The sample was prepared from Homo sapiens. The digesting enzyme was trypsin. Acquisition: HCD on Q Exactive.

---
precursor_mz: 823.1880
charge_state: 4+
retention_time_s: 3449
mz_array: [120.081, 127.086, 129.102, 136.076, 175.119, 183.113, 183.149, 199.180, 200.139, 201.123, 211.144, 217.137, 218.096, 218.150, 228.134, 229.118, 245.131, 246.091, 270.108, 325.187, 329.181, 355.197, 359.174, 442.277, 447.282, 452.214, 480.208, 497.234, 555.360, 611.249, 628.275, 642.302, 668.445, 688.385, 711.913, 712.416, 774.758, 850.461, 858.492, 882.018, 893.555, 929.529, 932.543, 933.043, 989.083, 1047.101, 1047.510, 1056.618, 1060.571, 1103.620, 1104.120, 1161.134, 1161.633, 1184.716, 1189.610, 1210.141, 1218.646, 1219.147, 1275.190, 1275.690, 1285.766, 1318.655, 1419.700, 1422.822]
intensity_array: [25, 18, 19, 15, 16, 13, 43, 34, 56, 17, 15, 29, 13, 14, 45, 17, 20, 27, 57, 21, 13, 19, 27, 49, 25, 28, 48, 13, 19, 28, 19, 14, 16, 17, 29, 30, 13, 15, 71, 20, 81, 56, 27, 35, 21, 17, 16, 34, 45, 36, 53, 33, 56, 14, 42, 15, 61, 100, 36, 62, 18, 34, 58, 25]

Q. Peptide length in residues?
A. Length: 30 residues.

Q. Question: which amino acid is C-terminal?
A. R = arginine.

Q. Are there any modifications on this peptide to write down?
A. No modifications to list.

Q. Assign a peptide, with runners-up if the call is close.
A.
  DGPLNMILDDGGDLTNLIHTKYPQLLPGIR, 99%

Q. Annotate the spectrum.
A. 1219.147 (y_22++ M+1); 893.555 (y_8); 1275.690 (y_23++ M+1); 1218.646 (y_22++); 270.108 (b_3); 1161.633 (y_21++ M+1); 1104.120 (y_20++ M+1); 442.277 (y_4); 480.208 (b_5-NH3); 1275.190 (y_23++); 1103.620 (y_20++); 933.043 (y_16++ M+1); 1056.618 (y_9); 1161.134 (y_21++); 712.416 (y_12++ M+1); 711.913 (y_12++); 611.249 (b_6-NH3); 932.543 (y_16++); 359.174 (internal-LNM); 1422.822 (y_12); 447.282 (y_8++); 989.083 (y_17++); 325.187 (internal-PLN); 882.018 (y_15++); 628.275 (b_6); 555.360 (y_5); 1285.766 (y_11); 668.445 (y_6); 175.119 (y_1); 136.076 (imm Y); 850.461 (y_23+++); 1210.141 (y_22-NH3++); 1184.716 (y_10); 497.234 (b_5)
Probably co-isolated: NLTEEMAGLDEIIAK [z=2] - 218.150 (y_2); 228.134 (b_2); 329.181 (b_3); 688.385 (y_6); 858.492 (y_8); 929.529 (y_9); 1060.571 (y_10); 1189.610 (y_11); 1318.655 (y_12); 1419.700 (y_13)